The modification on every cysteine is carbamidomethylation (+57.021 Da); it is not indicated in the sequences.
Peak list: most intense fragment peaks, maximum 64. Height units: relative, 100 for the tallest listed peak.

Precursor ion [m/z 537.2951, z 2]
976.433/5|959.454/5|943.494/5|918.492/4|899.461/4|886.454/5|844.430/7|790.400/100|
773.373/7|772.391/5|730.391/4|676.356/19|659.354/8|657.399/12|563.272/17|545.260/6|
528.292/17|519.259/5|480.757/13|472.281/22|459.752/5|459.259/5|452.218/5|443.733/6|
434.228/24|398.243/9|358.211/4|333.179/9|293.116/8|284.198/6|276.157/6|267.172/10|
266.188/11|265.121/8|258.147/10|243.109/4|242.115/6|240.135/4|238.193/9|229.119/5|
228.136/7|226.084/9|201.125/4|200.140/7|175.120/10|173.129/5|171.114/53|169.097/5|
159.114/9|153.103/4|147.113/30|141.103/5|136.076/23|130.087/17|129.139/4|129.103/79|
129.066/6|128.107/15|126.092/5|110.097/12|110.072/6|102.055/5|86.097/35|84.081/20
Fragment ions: 147.113 is y1, 276.157 is y2, 333.179 is y3, 434.228 is y4, 563.272 is y5, 676.356 is y6, 790.400 is y7, 918.492 is y8, 459.752 is y8²⁺, 284.198 is b2, 398.243 is b3, 129.103 is y1-H2O, 130.087 is y1-NH3, 258.147 is y2-H2O, 545.260 is y5-H2O, 772.391 is y7-H2O, 773.373 is y7-NH3, 266.188 is b2-H2O, 267.172 is b2-NH3, 128.107 is a1, 528.292 is p-H2O²⁺, 200.140 is internal NI-CO, 228.136 is internal NI, 84.081 is K-NH3 immonium, 86.097 is L/I immonium, 102.055 is E immonium
Proposed peptide: (ac)-LKNIETGEK
Confidence: 0.85
Also possible: anything else, 0.15
Mods: acetylation on the N-terminus
Calculated monoisotopic mass: 1072.5764 Da
Precursor mass error: -0.7 ppm
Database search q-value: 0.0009
Neutral mass: 1072.576 Da

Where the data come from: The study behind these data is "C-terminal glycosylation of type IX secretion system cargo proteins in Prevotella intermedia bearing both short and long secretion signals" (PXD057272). Organism: Prevotella intermedia ATCC 25611 = DSM 20706. Sample conditions: strain: ATCC 25611; medium: brain-heart infusion and tryptic soy broth with hemin, vitamin K and cysteine; time: 24 h growth. Enzyme used for proteolysis: trypsin. Measured on Orbitrap Fusion Lumos.